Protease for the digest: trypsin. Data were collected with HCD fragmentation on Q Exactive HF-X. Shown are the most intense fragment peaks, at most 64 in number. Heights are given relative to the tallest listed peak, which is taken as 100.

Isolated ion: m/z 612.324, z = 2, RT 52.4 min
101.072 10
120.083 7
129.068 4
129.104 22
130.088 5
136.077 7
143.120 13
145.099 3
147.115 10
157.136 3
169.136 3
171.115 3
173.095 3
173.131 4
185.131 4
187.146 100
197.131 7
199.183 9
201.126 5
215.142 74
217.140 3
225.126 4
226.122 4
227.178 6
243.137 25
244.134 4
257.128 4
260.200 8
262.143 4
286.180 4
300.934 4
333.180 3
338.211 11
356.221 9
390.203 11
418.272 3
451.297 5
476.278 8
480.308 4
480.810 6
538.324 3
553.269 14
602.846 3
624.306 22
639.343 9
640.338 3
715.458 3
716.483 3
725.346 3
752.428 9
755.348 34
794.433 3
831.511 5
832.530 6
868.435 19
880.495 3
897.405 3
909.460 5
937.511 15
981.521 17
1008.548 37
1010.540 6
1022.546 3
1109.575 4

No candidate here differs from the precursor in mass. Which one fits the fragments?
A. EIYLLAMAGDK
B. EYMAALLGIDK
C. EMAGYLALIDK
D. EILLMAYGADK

D

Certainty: fairly high, 90%
Peak identities:
* 147.115 = y1
* 262.143 = y2
* 333.180 = y3
* 390.203 = y4
* 553.269 = y5
* 624.306 = y6
* 755.348 = y7
* 868.435 = y8
* 981.521 = y9
* 243.137 = b2
* 356.221 = b3
* 129.104 = y1-H2O
* 130.088 = y1-NH3
* 244.134 = y2-H2O
* 225.126 = b2-H2O
* 338.211 = b3-H2O
* 451.297 = b4-H2O
* 215.142 = a2
* 101.072 = internal GA-CO
* 129.068 = internal GA
* 199.183 = internal IL-CO
* 227.178 = internal IL
* 136.077 = imm Y
Further peaks fit a co-eluting peptide: TLAGQLYSELK, 2+, precursor 611.84. Ions: y2 260.200, b3 286.180, y4 476.278, y5 639.343, y6 752.428, y8 937.511, y9 1008.548